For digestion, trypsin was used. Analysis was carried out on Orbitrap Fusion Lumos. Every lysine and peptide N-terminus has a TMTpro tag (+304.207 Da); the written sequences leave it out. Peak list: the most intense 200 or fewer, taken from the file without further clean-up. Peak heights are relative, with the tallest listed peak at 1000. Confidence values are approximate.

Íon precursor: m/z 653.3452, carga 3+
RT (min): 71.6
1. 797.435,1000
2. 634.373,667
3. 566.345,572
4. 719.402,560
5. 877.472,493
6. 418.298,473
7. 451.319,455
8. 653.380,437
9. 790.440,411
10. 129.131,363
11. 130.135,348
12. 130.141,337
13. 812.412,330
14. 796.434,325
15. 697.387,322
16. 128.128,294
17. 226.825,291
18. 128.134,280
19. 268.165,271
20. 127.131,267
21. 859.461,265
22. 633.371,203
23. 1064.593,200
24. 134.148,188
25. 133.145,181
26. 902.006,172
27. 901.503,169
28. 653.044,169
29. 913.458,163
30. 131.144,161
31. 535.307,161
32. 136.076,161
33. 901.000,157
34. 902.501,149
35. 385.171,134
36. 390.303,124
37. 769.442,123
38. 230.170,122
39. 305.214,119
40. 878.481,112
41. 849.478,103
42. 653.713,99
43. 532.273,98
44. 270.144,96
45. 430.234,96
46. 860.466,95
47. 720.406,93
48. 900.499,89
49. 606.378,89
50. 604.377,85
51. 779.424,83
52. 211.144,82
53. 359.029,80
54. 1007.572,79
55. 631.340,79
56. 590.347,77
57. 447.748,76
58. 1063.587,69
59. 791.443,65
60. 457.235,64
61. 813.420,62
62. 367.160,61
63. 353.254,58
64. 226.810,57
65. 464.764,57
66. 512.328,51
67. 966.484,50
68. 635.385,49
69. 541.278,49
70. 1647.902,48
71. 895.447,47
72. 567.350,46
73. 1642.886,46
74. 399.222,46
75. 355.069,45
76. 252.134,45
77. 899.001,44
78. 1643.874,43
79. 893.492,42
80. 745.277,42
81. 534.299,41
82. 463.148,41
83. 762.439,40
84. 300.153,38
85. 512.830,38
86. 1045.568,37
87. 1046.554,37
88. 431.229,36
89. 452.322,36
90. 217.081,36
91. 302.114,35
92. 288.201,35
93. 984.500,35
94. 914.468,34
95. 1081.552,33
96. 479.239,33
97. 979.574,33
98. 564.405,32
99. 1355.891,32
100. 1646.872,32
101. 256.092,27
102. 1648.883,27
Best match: IWDASPATN[Deamidated]MDK
Estimated probability: 99%
Molecular formula: C74[13C]14H138N16[15N]4O27S; Calculated monoisotopic mass: 1957.0112 Da; Precursor error: +1.3 ppm; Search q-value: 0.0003; Observed mass: 1957.014 Da; Order taken from the database: none
What each peak is:
566.35,y2
719.40,b3
877.47,b5
418.30,b1
451.32,y1
790.44,b4
129.13,reporter
130.14,reporter
130.14,reporter
812.41,y4
697.39,y3
128.13,reporter
128.13,reporter
127.13,reporter
859.46,b5-H2O
134.15,reporter
133.15,reporter
913.46,y5
131.14,reporter
385.17,int. PATN[Deamidated]
390.30,a1
305.21,intact tag
878.48,b5+i
849.48,a5
532.27,y7-H2O^2
270.14,int. PAT
860.47,b5-H2O+i
720.41,b3+i
604.38,b2
791.44,b4+i
457.24,y5^2
813.42,y4+i
966.48,y6-H2O
541.28,y7^2
895.45,y5-H2O
567.35,y2+i
252.13,int. PAT-H2O
463.15,int. TN[Deamidated]MD
1045.57,b7
452.32,y1+i
217.08,int. TN[Deamidated]
302.11,int. WD
984.50,y6
914.47,y5+i
1081.55,y7